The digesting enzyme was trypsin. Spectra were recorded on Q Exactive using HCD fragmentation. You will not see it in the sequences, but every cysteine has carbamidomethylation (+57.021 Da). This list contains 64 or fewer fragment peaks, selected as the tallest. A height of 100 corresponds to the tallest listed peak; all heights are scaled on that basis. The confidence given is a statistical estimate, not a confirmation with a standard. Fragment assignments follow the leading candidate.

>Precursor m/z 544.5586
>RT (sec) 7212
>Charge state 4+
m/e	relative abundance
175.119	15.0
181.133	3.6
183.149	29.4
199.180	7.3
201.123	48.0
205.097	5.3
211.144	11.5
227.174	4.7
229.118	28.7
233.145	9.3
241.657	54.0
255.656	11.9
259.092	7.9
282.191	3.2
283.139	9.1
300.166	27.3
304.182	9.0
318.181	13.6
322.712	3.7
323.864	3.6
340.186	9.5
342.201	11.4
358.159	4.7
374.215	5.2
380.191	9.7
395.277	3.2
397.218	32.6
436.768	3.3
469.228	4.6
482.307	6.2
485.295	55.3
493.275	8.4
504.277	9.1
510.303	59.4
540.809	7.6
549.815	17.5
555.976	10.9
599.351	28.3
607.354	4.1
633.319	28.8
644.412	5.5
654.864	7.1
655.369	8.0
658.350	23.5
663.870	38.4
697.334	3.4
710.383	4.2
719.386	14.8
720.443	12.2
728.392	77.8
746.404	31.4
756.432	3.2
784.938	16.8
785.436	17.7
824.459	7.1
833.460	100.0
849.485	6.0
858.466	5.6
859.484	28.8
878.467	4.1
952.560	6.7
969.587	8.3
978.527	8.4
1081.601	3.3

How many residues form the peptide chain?
Residue count: 19.

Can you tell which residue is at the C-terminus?
R, arginine.

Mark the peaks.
{"y1": 175.119, "y5": 644.412, "y5++": 322.712, "y7++": 436.768, "y8": 969.587, "y8++": 485.295, "y8+++": 323.864, "y9++": 549.815, "y10++": 599.351, "y11++": 663.870, "y12++": 728.392, "y13++": 784.938, "y14++": 833.460, "y14+++": 555.976, "b3": 300.166, "b4": 397.218, "b5": 510.303, "b5++": 255.656, "b6": 607.354, "b6++": 304.182, "b7": 720.443, "b8": 849.485, "b9": 978.527, "y6-NH3": 756.432, "y8-NH3": 952.560, "y9-NH3": 1081.601, "y9-H2O++": 540.809, "y11-H2O++": 654.864, "y12-H2O++": 719.386, "y14-H2O++": 824.459, "b3-NH3": 283.139, "b4-NH3": 380.191, "b5-NH3": 493.275, "a5": 482.307, "PI-CO internal": 183.149, "IL-CO internal": 199.180, "SI internal": 201.123, "PI internal": 211.144, "IL internal": 227.174, "EV internal": 229.118, "EE internal": 259.092, "PIE internal": 340.186, "EEV internal": 358.159, "PIEE internal": 469.228, "PIEEVE internal": 697.334, "y11-H2O++ isotope": 655.369, "y13++ isotope": 785.436}

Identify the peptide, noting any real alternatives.
KGNPIPIEEVEPVESILRR, almost certain

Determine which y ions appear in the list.
y1, y5, y7, y8, y9, y10, y11, y12, y13 and y14.

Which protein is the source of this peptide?
Glutamate synthase [NADPH] large chain (gltB, O67512), residues 854 to 872.

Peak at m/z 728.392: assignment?
The ion at m/z 728.392 is y12++, corresponding to the last 12 residues (EEVEPVESILRR), charge 2+.

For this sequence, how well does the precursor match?
The deviation from the calculated m/z of 544.5588 is -0.3 ppm.